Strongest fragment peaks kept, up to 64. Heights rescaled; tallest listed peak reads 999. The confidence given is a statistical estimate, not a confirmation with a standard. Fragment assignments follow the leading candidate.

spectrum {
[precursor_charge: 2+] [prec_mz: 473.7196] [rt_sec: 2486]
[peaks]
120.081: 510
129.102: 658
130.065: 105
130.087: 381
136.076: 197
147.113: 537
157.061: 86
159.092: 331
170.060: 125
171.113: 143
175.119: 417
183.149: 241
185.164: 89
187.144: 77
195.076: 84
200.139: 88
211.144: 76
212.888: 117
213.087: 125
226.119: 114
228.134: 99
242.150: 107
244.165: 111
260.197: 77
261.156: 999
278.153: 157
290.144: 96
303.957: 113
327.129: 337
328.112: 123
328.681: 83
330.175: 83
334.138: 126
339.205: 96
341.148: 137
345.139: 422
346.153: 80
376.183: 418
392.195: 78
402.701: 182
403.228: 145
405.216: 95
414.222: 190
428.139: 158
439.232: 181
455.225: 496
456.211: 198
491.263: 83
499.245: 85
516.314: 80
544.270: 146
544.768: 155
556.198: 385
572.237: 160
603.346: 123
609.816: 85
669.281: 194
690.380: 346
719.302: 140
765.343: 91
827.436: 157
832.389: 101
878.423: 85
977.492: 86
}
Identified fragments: y1+ 147.11, y2+ 278.15, y5++ 328.68, b3+ 428.14, b4+ 556.20, b5+ 669.28, y1-H2O+ 129.10, y1-NH3+ 130.09, F immonium 120.08
Peptide candidates:
- C(+39.99)FHQLMK (75%)
- something unlisted (25%)

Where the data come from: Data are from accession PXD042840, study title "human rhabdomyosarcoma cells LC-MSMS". Taxonomy: Homo sapiens. Digestion: trypsin. These are HCD spectra acquired on Q Exactive HF.